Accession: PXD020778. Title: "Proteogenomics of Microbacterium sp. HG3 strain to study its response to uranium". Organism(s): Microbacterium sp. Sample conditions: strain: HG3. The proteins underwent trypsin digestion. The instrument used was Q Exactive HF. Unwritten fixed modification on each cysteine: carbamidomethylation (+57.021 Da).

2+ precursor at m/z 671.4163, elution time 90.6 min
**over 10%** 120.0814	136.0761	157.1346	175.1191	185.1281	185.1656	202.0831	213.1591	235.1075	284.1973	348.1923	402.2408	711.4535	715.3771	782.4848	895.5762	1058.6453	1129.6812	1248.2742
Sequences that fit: {"VLAYIAPVLLGGR": "high"}
Modifications: none | Elemental formula: C64H108N16O15 | Bonds covered: 7 of 12 | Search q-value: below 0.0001 | Neutral mass: 1340.818 Da | Order not shown by the fragments: V1-L2, P7-L9, L10-G12
Fragment ions:
* 711.4535 = y7
* 213.1591 = b2
* 782.4848 = y8
* 185.1656 = a2
* 284.1973 = b3
* 1129.6812 = y11
* 895.5762 = y9
* 348.1923 = int. LAY
* 1058.6453 = y10
* 175.1191 = y1
* 235.1075 = int. AY
* 136.0761 = imm(Y)
* 157.1346 = int. LA-CO
* 185.1281 = int. LA
* 402.2408 = y4